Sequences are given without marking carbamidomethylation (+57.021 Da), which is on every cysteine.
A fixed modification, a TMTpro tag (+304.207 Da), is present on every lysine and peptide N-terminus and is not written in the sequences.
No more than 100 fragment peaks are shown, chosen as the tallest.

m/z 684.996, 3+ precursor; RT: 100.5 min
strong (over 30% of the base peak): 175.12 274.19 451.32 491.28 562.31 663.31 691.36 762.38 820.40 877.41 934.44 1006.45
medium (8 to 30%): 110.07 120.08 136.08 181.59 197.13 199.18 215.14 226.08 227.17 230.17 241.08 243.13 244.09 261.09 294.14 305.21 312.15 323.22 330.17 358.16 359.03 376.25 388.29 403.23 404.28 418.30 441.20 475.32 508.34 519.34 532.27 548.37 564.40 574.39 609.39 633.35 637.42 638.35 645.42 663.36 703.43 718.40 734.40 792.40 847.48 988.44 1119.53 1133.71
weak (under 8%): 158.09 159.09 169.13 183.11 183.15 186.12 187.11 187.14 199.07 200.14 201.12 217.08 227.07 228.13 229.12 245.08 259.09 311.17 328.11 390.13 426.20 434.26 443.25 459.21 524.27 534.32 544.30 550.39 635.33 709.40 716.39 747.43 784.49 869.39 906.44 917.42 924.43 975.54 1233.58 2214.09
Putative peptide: ADAEENLEDVMEEVR (99%)
Modifications: only the fixed ones
Formula: C78[13C]7H138N20[15N]2O34S
Monoisotopic mass: 2051.9642 Da
Matched intensity: 58%
Bond coverage: 14 of 14
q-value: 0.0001
Neutral mass: 2051.966 Da
Matched peaks:
m/z 175.12: y_1
m/z 274.19: y_2
m/z 403.23: y_3
m/z 532.27: y_4
m/z 663.31: y_5
m/z 762.38: y_6
m/z 877.41: y_7
m/z 1006.45: y_8
m/z 1119.53: y_9
m/z 1233.58: y_10
m/z 376.25: b_1
m/z 491.28: b_2
m/z 562.31: b_3
m/z 691.36: b_4
m/z 820.40: b_5
m/z 934.44: b_6
m/z 158.09: y_1-NH3
m/z 988.44: y_8-H2O
m/z 544.30: b_3-H2O
m/z 917.42: b_6-NH3
m/z 534.32: a_3
m/z 663.36: a_4
m/z 792.40: a_5
m/z 906.44: a_6
m/z 200.14: int NL-CO
m/z 201.12: int EV-CO
m/z 215.14: int LE-CO
m/z 217.08: int ED-CO
m/z 226.08: int EN-H2O
m/z 227.07: int ED-H2O
m/z 228.13: int NL
m/z 229.12: int EV
m/z 241.08: int EE-H2O
m/z 243.13: int LE
m/z 244.09: int EN
m/z 245.08: int ED
m/z 259.09: int EE
m/z 261.09: int ME
m/z 358.16: int LED
m/z 390.13: int MEE
m/z 305.21: cleaved tag

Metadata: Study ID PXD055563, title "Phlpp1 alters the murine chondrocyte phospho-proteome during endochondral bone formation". The specimen is from Mus musculus. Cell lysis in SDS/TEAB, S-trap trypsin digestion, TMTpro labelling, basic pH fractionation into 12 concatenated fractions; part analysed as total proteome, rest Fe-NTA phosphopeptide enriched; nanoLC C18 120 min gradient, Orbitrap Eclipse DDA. Sample details: material: chondrocytes; extract: total protein (unenriched); fraction: 12. Digested with trypsin.